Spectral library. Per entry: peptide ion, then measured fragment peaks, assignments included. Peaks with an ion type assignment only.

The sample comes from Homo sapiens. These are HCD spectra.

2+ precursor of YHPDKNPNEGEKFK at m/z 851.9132
(110.072, 9) (Imm-H),(129.102, 6) (y1-H2O),(273.135, 21) (a2),(294.181, 5) (y2),
(301.130, 98) (b2),(341.182, 5) (internal PDK),(422.278, 3) (y3),(455.226, 4) (internal PDKN),
(513.211, 3) (b4),(595.810, 2) (y10++),(608.339, 3) (y5),(641.303, 2) (b5),
(692.845, 2) (y12-H2O++),(693.344, 4) (y12-NH3++),(701.852, 36) (y12++),(737.332, 4) (b6-H2O),
(755.352, 3) (b6),(770.380, 12) (y13++),(778.859, 4) (b13++),(842.908, 6) (precursor-H2O++),
(843.408, 9) (precursor-NH3++),(948.480, 18) (y8),(1062.522, 10) (y9),(1190.618, 10) (y10),
(1281.561, 3) (b11),(1305.651, 4) (y11),(1384.699, 5) (y12-H2O),(1385.677, 6) (y12-NH3),
(1402.699, 100) (y12)
Confidence: confident, 99%

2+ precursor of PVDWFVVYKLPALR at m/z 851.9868
(120.081, 26) (Imm-F),(136.076, 36) (Imm-Y),(159.092, 55) (Imm-W),(169.134, 44) (a2),
(175.119, 26) (y1),(197.128, 29) (b2),(282.182, 25) (internal LPA),(302.114, 13) (internal DW),
(312.155, 100) (b3),(449.181, 29) (internal DWF),(456.293, 39) (y4),(470.239, 27) (a4),
(498.233, 37) (b4),(548.253, 27) (internal VDWF),(569.377, 37) (y5),(617.307, 13) (a5),
(645.306, 28) (b5),(697.475, 41) (y6),(744.374, 35) (b6),(860.532, 74) (y7),
(959.608, 82) (y8),(1058.678, 66) (y9),(1205.738, 34) (y10)
Confidence: confident, 99%

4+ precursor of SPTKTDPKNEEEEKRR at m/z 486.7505
(102.055, 4) (Imm-E),(157.097, 5) (a2),(175.119, 4) (y1),(185.092, 3) (b2),
(226.155, 4) (internal PK),(230.164, 4) (y3++),(294.683, 3) (y4++),(345.176, 3) (internal KTD),
(406.546, 3) (y9+++),(414.235, 3) (b4),(423.725, 3) (y6++),(438.897, 100) (y10+++),
(446.225, 3) (internal TKTD),(536.757, 5) (y8-NH3++),(543.278, 4) (internal PTKTD),(545.269, 40) (y8++),
(587.303, 2) (y14+++),(600.803, 3) (y9-NH3++),(609.316, 25) (y9++),(612.299, 7) (b6-H2O),
(630.309, 41) (b6),(657.843, 5) (y10++),(765.878, 2) (y12++)
Confidence: confident, 99%